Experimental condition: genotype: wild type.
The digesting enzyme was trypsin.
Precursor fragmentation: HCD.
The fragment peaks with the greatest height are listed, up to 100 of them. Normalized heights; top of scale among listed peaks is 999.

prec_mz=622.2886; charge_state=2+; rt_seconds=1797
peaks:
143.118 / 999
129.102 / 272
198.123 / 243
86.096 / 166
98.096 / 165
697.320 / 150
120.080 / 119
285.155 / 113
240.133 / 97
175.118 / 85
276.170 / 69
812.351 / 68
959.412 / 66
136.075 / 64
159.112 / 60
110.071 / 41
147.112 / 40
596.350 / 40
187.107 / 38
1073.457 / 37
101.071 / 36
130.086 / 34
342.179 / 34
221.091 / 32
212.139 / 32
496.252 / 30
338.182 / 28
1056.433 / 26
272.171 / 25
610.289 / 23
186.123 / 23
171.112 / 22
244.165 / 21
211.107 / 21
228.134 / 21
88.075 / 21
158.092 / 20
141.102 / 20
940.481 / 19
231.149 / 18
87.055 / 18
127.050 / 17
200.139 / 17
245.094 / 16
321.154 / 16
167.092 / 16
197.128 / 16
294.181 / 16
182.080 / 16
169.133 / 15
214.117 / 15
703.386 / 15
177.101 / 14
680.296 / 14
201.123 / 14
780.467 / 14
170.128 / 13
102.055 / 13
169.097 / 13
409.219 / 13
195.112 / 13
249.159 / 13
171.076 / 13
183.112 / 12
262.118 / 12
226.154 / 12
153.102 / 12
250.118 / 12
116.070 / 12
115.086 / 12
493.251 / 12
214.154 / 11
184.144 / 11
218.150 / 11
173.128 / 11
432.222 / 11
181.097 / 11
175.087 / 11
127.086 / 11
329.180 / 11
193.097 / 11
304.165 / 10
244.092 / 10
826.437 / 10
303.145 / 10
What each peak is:
y_1: 175.118
y_2: 338.182
y_3: 409.219
y_4: 496.252
y_5: 610.289
y_6: 697.320
y_7: 812.351
y_8: 959.412
y_9: 1073.457
b_1: 171.112
b_2: 285.155
b_3: 432.222
y_1-NH3: 158.092
y_2-NH3: 321.154
y_6-NH3: 680.296
y_9-NH3: 1056.433
a_1: 143.118
NF internal: 262.118
immonium L/I: 86.096
immonium N: 87.055
immonium F: 120.080
immonium Y: 136.075
Best candidate: [Carbamidomethyl]-INFDSNSAYR (fairly confident)
Modified residues: carbamidomethylation on the N-terminus | Formula: C53H78N16O19 | Precursor mass error: -0.2 ppm | Bond coverage: 9 of 9 | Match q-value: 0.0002 | Precursor neutral mass: 1242.563 Da | Residues whose order the peaks leave open: none